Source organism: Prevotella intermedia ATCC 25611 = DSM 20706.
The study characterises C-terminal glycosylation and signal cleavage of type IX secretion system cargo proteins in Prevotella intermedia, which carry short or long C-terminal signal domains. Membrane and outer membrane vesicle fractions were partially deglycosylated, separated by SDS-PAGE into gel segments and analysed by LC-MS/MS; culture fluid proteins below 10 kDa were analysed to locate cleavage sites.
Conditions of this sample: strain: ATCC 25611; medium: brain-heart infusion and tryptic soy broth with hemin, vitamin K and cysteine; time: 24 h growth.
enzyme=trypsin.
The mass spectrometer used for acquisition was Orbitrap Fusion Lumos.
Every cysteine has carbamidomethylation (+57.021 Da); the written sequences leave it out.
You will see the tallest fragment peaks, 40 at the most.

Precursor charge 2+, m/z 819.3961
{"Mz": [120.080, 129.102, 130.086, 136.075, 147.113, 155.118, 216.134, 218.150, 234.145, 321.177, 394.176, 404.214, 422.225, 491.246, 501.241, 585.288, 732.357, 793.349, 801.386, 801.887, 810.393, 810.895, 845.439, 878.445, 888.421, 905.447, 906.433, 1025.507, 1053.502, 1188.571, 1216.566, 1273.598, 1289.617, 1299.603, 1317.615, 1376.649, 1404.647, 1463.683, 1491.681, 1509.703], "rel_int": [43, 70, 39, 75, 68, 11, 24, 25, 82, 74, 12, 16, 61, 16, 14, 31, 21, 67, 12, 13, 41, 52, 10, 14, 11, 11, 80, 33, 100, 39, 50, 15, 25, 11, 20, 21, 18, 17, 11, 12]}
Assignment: ETNRYQ(+0.98)IFYTSSK (0.80); ETN(+0.98)RYQIFYTSSK (0.15)
Neutral mass: 1636.778 Da
Peak identities for the leading candidate: 120.080: immonium F | 129.102: y1-H2O | 130.086: y1-NH3 | 136.075: immonium Y | 147.113: y1 | 216.134: y2-H2O | 234.145: y2 | 321.177: y3 | 404.214: y4-H2O | 422.225: y4 | 501.241: b4 | 585.288: y5 | 732.357: y6 | 793.349: b6 | 810.393: prec-H2O++ | 810.895: prec-H2O++ 13C | 845.439: y7 | 888.421: b7-H2O | 906.433: b7 | 1025.507: a8 | 1053.502: b8 | 1188.571: a9 | 1216.566: b9 | 1289.617: a10 | 1299.603: b10-H2O | 1317.615: b10 | 1376.649: a11 | 1404.647: b11 | 1463.683: a12 | 1491.681: b12